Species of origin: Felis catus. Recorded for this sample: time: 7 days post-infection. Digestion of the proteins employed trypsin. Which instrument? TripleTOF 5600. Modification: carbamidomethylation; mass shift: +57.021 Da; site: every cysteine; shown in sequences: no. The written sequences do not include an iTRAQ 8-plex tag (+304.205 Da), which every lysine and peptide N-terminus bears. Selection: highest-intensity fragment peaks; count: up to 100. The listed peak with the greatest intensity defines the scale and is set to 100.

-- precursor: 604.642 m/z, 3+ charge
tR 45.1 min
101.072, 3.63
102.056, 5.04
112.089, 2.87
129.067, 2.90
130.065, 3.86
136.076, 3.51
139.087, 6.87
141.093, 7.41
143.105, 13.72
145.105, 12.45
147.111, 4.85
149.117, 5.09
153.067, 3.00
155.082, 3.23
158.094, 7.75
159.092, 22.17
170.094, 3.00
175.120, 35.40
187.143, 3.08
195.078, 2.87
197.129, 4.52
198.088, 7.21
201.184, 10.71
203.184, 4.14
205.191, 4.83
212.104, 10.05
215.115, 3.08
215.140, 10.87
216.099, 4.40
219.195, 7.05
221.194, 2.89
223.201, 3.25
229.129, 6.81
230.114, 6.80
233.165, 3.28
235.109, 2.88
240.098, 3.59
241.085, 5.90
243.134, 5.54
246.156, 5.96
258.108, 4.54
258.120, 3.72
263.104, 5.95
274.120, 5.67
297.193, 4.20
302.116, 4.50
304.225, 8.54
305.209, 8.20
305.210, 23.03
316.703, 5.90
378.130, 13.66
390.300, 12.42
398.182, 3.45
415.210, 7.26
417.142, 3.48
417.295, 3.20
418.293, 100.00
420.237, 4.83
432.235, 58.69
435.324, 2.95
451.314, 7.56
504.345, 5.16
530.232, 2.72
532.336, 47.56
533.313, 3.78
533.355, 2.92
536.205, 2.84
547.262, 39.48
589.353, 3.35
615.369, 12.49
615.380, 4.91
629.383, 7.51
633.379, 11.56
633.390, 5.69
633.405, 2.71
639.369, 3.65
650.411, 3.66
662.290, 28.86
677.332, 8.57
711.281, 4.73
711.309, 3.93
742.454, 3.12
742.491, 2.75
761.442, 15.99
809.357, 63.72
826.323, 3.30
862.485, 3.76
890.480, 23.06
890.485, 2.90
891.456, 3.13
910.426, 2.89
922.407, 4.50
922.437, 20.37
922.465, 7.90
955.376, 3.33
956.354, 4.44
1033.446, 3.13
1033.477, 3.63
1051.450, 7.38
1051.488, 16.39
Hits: {"LNTQEIFDDWAR": "very high, 99%"}
PTMs: only the fixed ones
Calculated monoisotopic mass: 1810.9157 Da
Intensity explained: 66%
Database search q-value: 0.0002
Taxon: Felis catus
Measured neutral mass: 1810.904 Da
Order not shown by the fragments: none
Fragment matches: 101.07 is imm. Q | 102.06 is imm. E | 158.09 is y1-17 | 159.09 is imm. W | 175.12 is y1 | 198.09 is NT-18 internal | 212.10 is TQ-18 internal | 215.14 is EI-28 internal | 216.10 is NT internal | 229.13 is y2-17 | 230.11 is TQ internal | 235.11 is FD-28 internal | 240.10 is QE-18 internal | 243.13 is EI internal | 246.16 is y2 | 258.11 is QE internal | 263.10 is FD internal | 274.12 is DW-28 internal | 302.12 is DW internal | 305.21 is intact tag | 378.13 is FDD internal | 390.30 is a1 | 415.21 is y3-17 | 417.14 is DDW internal | 418.29 is b1 | 432.24 is y3 | 504.35 is a2 | 530.23 is y4-17 | 532.34 is b2 | 547.26 is y4 | 615.38 is b3-18 | 633.39 is b3 | 662.29 is y5 | 761.44 is b4 | 809.36 is y6 | 890.49 is b5 | 922.44 is y7 | 1033.48 is y8-18 | 1051.49 is y8